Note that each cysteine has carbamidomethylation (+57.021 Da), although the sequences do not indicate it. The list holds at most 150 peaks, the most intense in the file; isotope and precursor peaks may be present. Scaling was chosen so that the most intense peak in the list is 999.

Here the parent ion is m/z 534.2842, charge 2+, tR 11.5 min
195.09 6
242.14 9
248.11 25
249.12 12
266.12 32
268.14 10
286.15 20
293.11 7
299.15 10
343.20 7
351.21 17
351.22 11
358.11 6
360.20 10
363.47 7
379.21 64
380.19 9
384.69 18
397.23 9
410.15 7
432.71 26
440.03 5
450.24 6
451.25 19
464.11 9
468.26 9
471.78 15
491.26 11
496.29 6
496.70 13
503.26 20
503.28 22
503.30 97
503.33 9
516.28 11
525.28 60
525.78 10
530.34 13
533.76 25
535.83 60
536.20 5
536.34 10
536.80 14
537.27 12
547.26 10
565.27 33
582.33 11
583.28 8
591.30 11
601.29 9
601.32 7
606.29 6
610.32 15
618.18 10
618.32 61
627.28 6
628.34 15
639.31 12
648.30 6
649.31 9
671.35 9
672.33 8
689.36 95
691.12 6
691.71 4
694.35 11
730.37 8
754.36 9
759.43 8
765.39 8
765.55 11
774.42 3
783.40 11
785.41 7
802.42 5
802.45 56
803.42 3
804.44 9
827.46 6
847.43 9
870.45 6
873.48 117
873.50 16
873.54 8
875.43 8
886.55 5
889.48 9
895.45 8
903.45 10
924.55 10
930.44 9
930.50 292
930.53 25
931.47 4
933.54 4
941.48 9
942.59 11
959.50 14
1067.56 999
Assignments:
m/z 503.30: y4
m/z 618.32: y5 +D
m/z 689.36: y6 +A
m/z 802.45: y7 +I
m/z 873.48: y8 +A
m/z 930.50: y9 +G
m/z 195.09: b2 +HG
m/z 266.12: b3 +A
m/z 379.21: b4 +I
m/z 565.27: b6 +AD
m/z 765.39: b8 +TV
m/z 286.15: y2-NH3
m/z 671.35: y6-H2O
m/z 672.33: y6-NH3
m/z 785.41: y7-NH3
m/z 248.11: b3-H2O
m/z 547.26: b6-H2O
m/z 875.43: b9-H2O
m/z 351.22: a4
m/z 525.28: parent-H2O^2
m/z 1067.56: parent
m/z 525.78: parent-H2O^2 isotope
Suggested sequence: HGAIADTVQR
Chance of being right: 99%
PTMs: none | Monoisotopic mass: 1066.5520 Da | Precursor mass error: +1.8 ppm | Explained intensity: 71% | Bond coverage: 7 of 9 | From protein: Octaprenyl diphosphate synthase (BruAb1_0424, Q57EW4) | Protein positions: 293-302 | Species: Brucella abortus

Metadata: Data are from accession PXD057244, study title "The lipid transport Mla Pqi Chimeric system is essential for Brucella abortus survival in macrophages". Source species: Brucella abortus. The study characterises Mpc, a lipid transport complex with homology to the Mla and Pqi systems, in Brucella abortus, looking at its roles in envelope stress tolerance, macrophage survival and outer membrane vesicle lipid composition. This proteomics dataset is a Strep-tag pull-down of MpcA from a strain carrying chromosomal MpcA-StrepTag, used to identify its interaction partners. Proteins were cut into peptides with trypsin. Acquisition instrument: timsTOF Pro.